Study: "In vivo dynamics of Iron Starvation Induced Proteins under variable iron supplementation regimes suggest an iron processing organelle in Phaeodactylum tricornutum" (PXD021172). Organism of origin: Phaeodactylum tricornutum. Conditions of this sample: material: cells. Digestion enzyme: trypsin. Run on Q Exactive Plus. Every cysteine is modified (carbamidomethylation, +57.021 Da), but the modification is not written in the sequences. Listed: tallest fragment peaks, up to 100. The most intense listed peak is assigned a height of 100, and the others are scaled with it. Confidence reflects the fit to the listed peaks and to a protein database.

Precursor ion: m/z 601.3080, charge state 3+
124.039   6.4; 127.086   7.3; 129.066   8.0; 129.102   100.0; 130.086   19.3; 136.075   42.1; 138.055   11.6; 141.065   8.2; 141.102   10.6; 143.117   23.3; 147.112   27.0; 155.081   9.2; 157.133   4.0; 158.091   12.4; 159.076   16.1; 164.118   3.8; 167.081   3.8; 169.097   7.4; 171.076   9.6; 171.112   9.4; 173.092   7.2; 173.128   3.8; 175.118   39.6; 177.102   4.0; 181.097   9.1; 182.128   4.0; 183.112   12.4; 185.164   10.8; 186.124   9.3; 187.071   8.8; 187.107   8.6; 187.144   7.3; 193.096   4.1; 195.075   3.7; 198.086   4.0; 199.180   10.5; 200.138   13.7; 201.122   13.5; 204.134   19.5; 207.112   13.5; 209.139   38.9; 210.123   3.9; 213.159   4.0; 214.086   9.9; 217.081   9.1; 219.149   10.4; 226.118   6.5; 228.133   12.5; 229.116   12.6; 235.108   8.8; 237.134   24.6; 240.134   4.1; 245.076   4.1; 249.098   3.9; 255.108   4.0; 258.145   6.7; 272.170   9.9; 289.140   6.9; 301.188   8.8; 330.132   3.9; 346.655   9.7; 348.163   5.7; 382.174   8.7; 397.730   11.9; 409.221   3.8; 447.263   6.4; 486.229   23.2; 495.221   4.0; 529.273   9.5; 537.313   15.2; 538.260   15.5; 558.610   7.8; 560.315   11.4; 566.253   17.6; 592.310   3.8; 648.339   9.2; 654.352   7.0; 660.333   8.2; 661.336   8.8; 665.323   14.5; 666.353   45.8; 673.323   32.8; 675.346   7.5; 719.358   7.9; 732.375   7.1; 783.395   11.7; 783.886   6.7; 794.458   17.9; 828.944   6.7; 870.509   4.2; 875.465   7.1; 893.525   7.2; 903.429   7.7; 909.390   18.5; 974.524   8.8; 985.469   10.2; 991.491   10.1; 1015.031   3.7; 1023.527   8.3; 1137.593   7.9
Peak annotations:
147.112: y1 +K
537.313: y4 +SFR
666.353: y5 +E
794.458: y6 +K
397.730: y6^2
893.525: y7 +V
447.263: y7^2
1137.593: y9 +ED
654.352: y11^2 +AV
783.395: y13^2 +EE
237.134: b2 +HV
495.221: b4 +EE
566.253: b5 +A
665.323: b6 +V
909.390: b8 +ED
129.102: y1-18
130.086: y1-17
648.339: y5-18
348.163: b3-18
209.139: a2
538.260: a5
330.132: int(EEA)
Hits:
  HVEEAVEDVKESFRK | 99%
Modifications: none
Molecular formula: C78H124N22O27
Monoisotopic mass: 1800.9006 Da
Precursor error: +0.9 ppm
Explained intensity: 36%
Backbone bonds with an ion: 9 of 14
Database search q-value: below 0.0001
Protein: Acetyl-coa carboxylase (ACC1, B7G7S4)
Protein positions: 619-633
Precursor neutral mass: 1800.902 Da
Order not shown by the fragments: H1-V2, E7-D8, S12-R14